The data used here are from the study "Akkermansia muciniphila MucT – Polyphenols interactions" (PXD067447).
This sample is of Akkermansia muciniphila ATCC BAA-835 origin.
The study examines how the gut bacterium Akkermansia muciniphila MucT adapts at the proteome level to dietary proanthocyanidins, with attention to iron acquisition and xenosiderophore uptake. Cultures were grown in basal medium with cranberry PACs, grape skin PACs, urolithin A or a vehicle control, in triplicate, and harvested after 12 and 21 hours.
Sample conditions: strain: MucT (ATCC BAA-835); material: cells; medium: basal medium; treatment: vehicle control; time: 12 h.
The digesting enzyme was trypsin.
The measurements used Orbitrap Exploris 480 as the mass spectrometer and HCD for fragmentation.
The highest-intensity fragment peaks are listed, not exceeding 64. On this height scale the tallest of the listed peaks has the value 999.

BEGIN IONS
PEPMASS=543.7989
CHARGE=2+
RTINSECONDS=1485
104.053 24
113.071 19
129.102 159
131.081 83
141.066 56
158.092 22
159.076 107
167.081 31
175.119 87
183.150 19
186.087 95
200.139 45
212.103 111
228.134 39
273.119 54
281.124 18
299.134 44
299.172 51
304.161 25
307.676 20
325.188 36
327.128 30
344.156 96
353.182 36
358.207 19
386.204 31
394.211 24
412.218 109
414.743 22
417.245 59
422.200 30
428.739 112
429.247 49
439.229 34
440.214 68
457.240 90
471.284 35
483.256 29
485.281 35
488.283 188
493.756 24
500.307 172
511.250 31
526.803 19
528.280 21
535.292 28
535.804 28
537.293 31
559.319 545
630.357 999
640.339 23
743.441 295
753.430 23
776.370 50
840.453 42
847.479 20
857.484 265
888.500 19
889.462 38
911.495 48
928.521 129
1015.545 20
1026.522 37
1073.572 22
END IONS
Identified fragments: y1 +R at 175.119, y2 +E at 304.161, y3 +L at 417.245, y4 +A at 488.283, y5 +A at 559.319, y6 +A at 630.357, y7 +L at 743.441, y8 +N at 857.484, y8^2+ at 429.247, y9 +A at 928.521, y10 +S at 1015.545, b2 +AS at 159.076, b4 +AN at 344.156, b5 +L at 457.240, b6 +A at 528.280, y1-NH3 at 158.092, y8-NH3 at 840.453, y9-NH3 at 911.495, b2-H2O at 141.066, b3-H2O at 212.103, b4-NH3 at 327.128, b5-H2O at 439.229, b5-NH3 at 440.214, b6-NH3 at 511.250, a2 at 131.081, int(AN) at 186.087, int(NL-CO) at 200.139, int(NL) at 228.134, int(SAN) at 273.119, int(ANL) at 299.172, int(SANL) at 386.204
Call: ASANLAAALER (prob. 0.99)
Modified residues: none
Calculated monoisotopic mass: 1085.5829 Da
Mass error: +0.3 ppm
Matched intensity: 74%
Backbone bonds with an ion: 10 of 10
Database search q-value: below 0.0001
Protein: Enolase C-terminal domain-containing protein (Amuc_1816, B2UN23)
Organism: Akkermansia muciniphila
Measured neutral mass: 1085.583 Da
Stretches of unproven order: none